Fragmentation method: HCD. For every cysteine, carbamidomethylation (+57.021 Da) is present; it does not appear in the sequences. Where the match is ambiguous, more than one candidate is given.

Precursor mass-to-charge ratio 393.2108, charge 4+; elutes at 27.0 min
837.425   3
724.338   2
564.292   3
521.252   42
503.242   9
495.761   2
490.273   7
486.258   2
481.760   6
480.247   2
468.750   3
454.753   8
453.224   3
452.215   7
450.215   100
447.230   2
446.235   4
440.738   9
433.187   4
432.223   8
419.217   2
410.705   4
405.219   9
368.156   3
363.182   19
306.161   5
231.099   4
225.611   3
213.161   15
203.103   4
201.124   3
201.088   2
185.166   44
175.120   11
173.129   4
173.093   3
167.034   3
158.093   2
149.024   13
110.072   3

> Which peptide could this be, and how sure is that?
IVTEHKNNLASGMR
Estimated confidence: secure

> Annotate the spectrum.
imm(H): 110.07
y1-NH3: 158.09
VT-CO internal: 173.13
y1: 175.12
a2: 185.17
VT internal: 201.12
TE-CO internal: 203.10
b2: 213.16
y4^2: 225.61
TE internal: 231.10
y2: 306.16
y3: 363.18
TEH internal: 368.16
y4-NH3: 433.19
y4: 450.22
y12^3: 453.22
b8^2: 468.75
y9^2: 495.76
y5-H2O: 503.24
y5: 521.25
y10^2: 564.29

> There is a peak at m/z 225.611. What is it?
Ion y4^2 is the peak at m/z 225.611: the last 4 residues (SGMR), charge 2+.

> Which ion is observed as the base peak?
The identity of the m/z 450.215 peak is y4: the last 4 residues (SGMR), charge 1+.

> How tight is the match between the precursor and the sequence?
From the calculated m/z, 393.2096, an error of +3.0 ppm follows.

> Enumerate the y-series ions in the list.
y1, y2, y3, y4, y5, y9, y10 and y12.